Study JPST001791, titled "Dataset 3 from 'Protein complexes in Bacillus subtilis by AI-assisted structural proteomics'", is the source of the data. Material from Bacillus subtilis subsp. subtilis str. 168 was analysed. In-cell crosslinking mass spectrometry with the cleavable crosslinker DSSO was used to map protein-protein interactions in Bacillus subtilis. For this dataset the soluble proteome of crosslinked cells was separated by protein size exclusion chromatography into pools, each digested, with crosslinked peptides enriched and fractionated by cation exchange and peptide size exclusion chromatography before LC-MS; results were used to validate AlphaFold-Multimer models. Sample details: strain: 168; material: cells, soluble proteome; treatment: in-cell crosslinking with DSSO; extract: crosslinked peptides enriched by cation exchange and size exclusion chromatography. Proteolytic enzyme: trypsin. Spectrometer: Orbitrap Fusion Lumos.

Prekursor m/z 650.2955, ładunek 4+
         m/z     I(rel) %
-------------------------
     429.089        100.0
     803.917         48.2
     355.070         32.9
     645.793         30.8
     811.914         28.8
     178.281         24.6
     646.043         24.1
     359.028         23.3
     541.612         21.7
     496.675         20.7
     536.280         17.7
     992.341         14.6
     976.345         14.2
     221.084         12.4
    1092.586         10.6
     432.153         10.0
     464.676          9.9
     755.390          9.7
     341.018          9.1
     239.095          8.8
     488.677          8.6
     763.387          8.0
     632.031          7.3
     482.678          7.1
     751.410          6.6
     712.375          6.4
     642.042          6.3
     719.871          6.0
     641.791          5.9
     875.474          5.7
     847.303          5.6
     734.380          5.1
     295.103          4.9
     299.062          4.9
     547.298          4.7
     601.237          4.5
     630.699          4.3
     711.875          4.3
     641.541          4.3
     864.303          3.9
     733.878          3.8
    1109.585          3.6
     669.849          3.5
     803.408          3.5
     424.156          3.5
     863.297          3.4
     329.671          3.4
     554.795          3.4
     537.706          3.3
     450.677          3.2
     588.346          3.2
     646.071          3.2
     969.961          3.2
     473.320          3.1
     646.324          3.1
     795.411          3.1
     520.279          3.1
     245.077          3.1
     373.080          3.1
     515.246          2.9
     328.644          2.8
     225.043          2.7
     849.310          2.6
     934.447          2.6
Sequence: YGHNEM(+15.99)DEPSTTQPMLYDAVRK (60%); YGHNEMDEPSTTQPM(+15.99)LYDAVRK (30%)
The fragments leave the site open.
Organism: Bacillus subtilis; Precursor neutral mass: 2597.153 Da
Peak identities (top candidate): 473.320 y_4; 588.346 y_5 +D; 751.410 y_6 +Y; 1092.586 y_9 +PML; 711.875 y_12++ +TTQ; 755.390 y_13++ +S; 803.917 y_14++ +P; 536.280 y_14+++; 601.237 b_5; 863.297 b_7 +M(+15.99)D; 432.153 b_7++; 992.341 b_8 +E; 496.675 b_8++; 734.380 y_6-NH3; 795.411 y_14-NH3++; 645.793 precursor-H2O++++; 646.043 precursor-NH3++++; 515.246 int PSTTQ; 712.375 y_12++ isotope